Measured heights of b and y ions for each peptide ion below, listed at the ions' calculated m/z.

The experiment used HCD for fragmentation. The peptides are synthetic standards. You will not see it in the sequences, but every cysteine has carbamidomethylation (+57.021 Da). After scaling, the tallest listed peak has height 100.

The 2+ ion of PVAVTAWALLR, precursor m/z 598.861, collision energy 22
175.119	16	y1+
197.128	100	b2+
268.166	65	b3+
288.203	9	y2+
367.234	65	b4+
401.287	9	y3+
468.282	24	b5+
472.324	19	y4+
539.319	24	b6+
725.398	12	b7+
729.441	31	y6+
830.488	88	y7+
909.519	9	b9+
929.557	27	y8+
1000.594	97	y9+
1099.662	9	y10+

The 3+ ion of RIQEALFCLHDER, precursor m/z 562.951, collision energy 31
175.119	15	y1+
199.629	1	b3++
264.150	6	b4++
270.192	2	b2+
278.627	36	y4++
299.669	13	b5++
304.162	96	y2+
335.169	13	y5++
356.211	6	b6++
398.251	6	b3+
415.185	24	y6++
419.188	32	y3+
429.745	7	b7++
488.719	27	y7++
509.761	3	b8++
527.294	32	b4+
545.261	5	y8++
556.247	87	y4+
566.303	1	b9++
580.779	3	y9++
598.331	70	b5+
634.832	9	b10++
645.301	1	y10++
669.331	53	y5+
692.346	55	b11++
709.330	2	y11++
711.415	100	b6+
756.867	6	b12++
765.872	4	y12++
829.362	55	y6+
858.483	42	b7+
976.431	30	y7+
1018.514	19	b8+
1089.515	4	y8+
1131.598	14	b9+
1160.552	1	y9+

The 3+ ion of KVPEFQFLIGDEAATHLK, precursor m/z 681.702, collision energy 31
147.113	39	y1+
228.171	18	b2+
260.197	16	y2+
397.256	13	y3+
471.238	19	y9++
498.303	14	y4+
640.378	22	y6+
729.393	33	b6+
769.420	15	y7+
876.461	44	b7+
884.447	28	y8+
941.469	100	y9+
989.545	39	b8+
1054.553	44	y10+

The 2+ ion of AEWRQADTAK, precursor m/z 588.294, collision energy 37
147.113	70	y1+
201.087	15	b2+
218.150	32	y2+
319.198	33	y3+
336.167	1	b5++
371.685	1	b6++
387.166	2	b3+
429.199	6	b7++
434.225	4	y4+
479.723	4	b8++
488.254	25	y8++
505.262	3	y5+
543.267	16	b4+
552.775	3	y9++
633.320	4	y6+
671.326	6	b5+
742.363	11	b6+
789.421	3	y7+
857.390	100	b7+
958.438	32	b8+
975.501	9	y8+
1029.475	20	b9+

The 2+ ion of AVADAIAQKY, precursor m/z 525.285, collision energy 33
171.113	100	b2+
182.081	8	y1+
242.150	12	b3+
310.176	58	y2+
311.682	1	y5++
347.200	1	y6++
357.177	15	b4+
428.214	13	b5+
438.235	18	y3+
509.272	51	y4+
541.298	5	b6+
612.335	1	b7+
622.356	20	y5+
693.393	25	y6+
740.394	1	b8+
808.420	26	y7+
879.457	72	y8+
978.525	2	y9+

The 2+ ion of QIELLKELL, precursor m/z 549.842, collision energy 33
132.102	89	y1+
242.150	27	b2+
245.186	52	y2+
502.324	100	y4+
615.408	38	y5+
728.492	34	y6+
857.534	52	y7+